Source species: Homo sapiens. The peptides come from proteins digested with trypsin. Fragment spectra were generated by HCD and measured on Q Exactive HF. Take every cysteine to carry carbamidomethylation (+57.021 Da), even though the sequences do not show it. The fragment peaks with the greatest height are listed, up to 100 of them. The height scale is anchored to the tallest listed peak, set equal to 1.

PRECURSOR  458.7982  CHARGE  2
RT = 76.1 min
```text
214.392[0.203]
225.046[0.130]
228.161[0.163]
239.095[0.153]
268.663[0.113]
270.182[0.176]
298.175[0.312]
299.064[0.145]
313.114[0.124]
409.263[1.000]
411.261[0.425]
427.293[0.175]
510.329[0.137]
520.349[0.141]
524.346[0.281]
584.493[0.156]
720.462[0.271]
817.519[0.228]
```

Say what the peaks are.
520.35 y4; 720.46 y5 +K(+72.02); 817.52 y6 +P; 409.26 y6++; 510.33 b4; 270.18 internal-PK(+72.02)-CO; 298.18 internal-PK(+72.02); 411.26 internal-PK(+72.02)L; 427.29 internal-K(+72.02)LI; 524.35 internal-PK(+72.02)LI

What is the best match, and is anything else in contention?
VPK(+72.02)LIFK
P(correct): 0.90